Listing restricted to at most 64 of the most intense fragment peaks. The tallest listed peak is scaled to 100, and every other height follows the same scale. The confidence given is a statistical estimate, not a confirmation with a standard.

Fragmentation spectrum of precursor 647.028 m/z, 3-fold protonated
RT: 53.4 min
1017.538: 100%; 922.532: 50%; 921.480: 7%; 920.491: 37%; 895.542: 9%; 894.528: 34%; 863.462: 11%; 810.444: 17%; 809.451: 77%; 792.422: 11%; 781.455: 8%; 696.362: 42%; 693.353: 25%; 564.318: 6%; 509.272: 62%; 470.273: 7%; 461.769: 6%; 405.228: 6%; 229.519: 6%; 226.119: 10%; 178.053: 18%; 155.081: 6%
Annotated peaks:
564.32 → y4
693.35 → y5 +E
792.42 → y6 +V
863.46 → y7 +A
920.49 → y8 +G
1017.54 → y9 +P
509.27 → y9²⁺
470.27 → b4
696.36 → b6 +PE
809.45 → b7 +L
405.23 → b7²⁺
922.53 → b8 +L
461.77 → b8²⁺
781.46 → a7
155.08 → int PG
226.12 → int PGA
Proposed peptides:
#1 LRAEPELLPGAVEEFLR [99%]
Modifications: none
Formula: C88H143N23O26
Theoretical neutral mass: 1938.0575 Da
Intensity explained: 84%
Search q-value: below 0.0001
Source protein: Cytochrome P450 (RAM_11270, A0A9R0NU84)
Species: Amycolatopsis mediterranei
Measured neutral mass: 1938.062 Da
Order not fixed by the main ion series: L1-E4, P5-E6, E14-R17

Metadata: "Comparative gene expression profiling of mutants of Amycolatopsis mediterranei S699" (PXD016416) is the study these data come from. Taxonomy: Amycolatopsis mediterranei S699. Proteome profiling compares wild type Amycolatopsis mediterranei S699 with the mutant DCO#34, which produces 24-desmethylrifamycin B, at 42 h and 96 h of growth to study how rifamycin and its analog are made. A strain that does not produce the analog serves as negative control. Conditions of this sample: material: cells. Protein cleavage by trypsin. Mass spectrometer: Q Exactive.